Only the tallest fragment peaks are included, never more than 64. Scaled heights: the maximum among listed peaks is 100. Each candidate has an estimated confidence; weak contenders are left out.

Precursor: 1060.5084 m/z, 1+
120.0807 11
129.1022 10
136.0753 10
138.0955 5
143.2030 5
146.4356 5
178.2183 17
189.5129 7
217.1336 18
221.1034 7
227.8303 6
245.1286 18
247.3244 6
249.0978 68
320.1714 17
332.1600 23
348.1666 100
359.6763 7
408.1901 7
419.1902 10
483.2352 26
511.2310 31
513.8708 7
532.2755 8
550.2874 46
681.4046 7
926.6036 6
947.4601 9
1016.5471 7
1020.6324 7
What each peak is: 550.2874 = y5, 249.0978 = b2, 348.1666 = b3, 511.2310 = b4, 532.2755 = y5-18, 221.1034 = a2, 320.1714 = a3, 483.2352 = a4, 217.1336 = int(PF-28), 245.1286 = int(PF), 332.1600 = int(PFS), 408.1901 = int(YPF), 419.1902 = int(PFSS), 120.0807 = immonium F, 136.0753 = immonium Y
Leading candidate: [-17.0265]-QHVYPFSSL 0.90
Theoretical neutral mass: 1059.5025 Da; Matched intensity: 78%; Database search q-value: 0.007; Protein match: Protein PML (PML, P29590); Position in protein: 767-775; Protein's organism: Homo sapiens; Neutral mass: 1059.501 Da

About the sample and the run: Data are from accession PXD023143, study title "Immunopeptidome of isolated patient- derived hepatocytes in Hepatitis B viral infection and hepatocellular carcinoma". Origin (species): Homo sapiens. Conditions of this sample: extract: HLA-I bound peptides (immunoprecipitation). These are peptides measured without any protease digest. The fragmentation method was HCD, and the measurements were made on Orbitrap Fusion Lumos.